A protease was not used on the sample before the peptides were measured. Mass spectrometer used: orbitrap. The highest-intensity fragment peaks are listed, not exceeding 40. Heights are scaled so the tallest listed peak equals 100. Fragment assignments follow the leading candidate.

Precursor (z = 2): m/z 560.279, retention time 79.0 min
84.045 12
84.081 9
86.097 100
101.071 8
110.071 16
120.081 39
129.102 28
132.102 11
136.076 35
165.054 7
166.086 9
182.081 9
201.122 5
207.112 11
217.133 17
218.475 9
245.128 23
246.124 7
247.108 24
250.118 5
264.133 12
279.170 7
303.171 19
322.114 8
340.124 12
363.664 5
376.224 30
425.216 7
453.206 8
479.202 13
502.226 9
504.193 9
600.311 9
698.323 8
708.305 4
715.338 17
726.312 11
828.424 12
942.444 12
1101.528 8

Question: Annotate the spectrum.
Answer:
- 132.102: y1 +L
- 279.170: y2 +F
- 376.224: y3 +P
- 600.311: y5 +SH
- 715.338: y6 +D
- 828.424: y7 +L
- 502.226: b4-H2O
- 726.312: b6-H2O
- 363.664: b6-H2O^2
- 101.071: a1
- 264.133: a2
- 217.133: internal PF-CO
- 245.128: internal PF
- 322.114: internal DSH-H2O
- 340.124: internal DSH
- 453.206: internal LDSH
- 84.045: Imm-Q-NH3
- 86.097: Imm-L/I
- 110.071: Imm-H
- 120.081: Imm-F
- 136.076: Imm-Y

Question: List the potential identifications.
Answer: QYLDSHPFL
Match probability: 99%
Runners-up: none found